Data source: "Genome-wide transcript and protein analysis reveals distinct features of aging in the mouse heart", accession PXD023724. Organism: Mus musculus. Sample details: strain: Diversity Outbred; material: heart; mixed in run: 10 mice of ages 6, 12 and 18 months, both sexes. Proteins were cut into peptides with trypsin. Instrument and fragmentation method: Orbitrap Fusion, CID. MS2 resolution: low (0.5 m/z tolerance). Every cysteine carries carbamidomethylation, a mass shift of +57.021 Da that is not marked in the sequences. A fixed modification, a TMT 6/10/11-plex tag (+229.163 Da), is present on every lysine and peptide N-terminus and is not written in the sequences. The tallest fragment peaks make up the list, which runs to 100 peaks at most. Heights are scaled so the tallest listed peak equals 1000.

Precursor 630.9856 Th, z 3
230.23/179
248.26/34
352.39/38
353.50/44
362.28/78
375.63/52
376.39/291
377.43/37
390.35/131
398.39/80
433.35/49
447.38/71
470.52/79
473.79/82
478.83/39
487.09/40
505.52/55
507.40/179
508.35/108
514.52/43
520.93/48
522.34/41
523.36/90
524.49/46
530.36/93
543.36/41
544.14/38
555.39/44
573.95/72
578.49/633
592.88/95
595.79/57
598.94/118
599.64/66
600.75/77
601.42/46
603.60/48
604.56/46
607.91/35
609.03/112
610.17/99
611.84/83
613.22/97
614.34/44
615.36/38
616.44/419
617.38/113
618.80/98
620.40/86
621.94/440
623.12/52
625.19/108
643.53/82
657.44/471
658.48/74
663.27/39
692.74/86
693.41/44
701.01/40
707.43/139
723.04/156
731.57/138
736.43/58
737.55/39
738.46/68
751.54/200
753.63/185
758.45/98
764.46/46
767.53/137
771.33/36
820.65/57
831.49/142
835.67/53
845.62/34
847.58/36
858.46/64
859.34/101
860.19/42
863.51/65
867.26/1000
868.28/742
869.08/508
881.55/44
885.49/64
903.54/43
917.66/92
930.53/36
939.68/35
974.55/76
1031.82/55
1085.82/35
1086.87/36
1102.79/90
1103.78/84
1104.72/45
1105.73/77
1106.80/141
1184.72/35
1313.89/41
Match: none found
Measured neutral mass: 1889.935 Da